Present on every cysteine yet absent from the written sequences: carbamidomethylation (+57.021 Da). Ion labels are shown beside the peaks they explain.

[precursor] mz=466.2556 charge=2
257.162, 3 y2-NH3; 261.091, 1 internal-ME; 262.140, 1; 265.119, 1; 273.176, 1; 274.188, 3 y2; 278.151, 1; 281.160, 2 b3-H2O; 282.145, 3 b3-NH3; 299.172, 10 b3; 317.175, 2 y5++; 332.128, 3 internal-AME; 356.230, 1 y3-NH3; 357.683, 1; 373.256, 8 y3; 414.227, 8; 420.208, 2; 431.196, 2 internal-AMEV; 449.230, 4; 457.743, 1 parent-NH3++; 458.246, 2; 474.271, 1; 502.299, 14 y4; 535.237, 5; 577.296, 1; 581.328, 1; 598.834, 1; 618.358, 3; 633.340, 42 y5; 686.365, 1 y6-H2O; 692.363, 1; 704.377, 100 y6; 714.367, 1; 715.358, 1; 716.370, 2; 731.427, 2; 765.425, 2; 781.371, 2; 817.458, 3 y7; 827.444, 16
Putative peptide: NLAMEVVR (firm)
Molecular formula: C39H70N12O12S
Precursor mass error: +1.0 ppm
Explained intensity: 76%
From protein: Fructose-1,6-bisphosphatase (glpX, Q1D3Z7)
Taxon: Myxococcus xanthus
Probably mixed in: YKGGVLFVDSADK, 3+, precursor 466.91. Ions: y2 262.14, y4 420.21, y5 535.24, b6 618.36, b7 765.43, y7 781.37

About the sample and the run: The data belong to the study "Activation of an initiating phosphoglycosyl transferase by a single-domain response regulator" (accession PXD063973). The sample originates from Myxococcus xanthus DK 1622. Sample conditions: strain: DK1622 background; material: cells. Digested with trypsin. Which instrument and fragmentation? Orbitrap Exploris 480 and HCD.